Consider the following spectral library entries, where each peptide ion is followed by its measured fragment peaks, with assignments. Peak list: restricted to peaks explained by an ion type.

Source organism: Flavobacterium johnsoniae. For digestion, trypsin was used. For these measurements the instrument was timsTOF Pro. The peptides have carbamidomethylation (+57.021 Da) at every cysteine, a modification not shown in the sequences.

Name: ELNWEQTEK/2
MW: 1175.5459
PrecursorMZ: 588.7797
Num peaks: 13
357.172 6 b3
359.158 8 int. EQT
377.199 14 y3
410.698 5 y6^2
430.175 6 int. NWE
467.716 8 y7^2
505.263 28 y4
525.252 7 b4-18
616.289 19 y5-18
634.305 100 y5
820.385 73 y6
917.410 22 y7-17
934.427 90 y7
Match confidence: high

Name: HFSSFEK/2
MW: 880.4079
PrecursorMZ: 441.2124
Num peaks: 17
258.145 34 y2-18
276.150 16 y2
322.140 10 int. FSS
372.170 29 b3
431.205 8 a4
459.200 40 b4
469.211 10 int. FSSF
492.249 12 y4-18
510.255 24 y4
578.271 41 a5
588.261 67 b5-18
597.291 67 y5
606.268 46 b5
707.317 24 a6
717.295 6 b6-18
735.307 20 b6
744.356 100 y6
Match confidence: high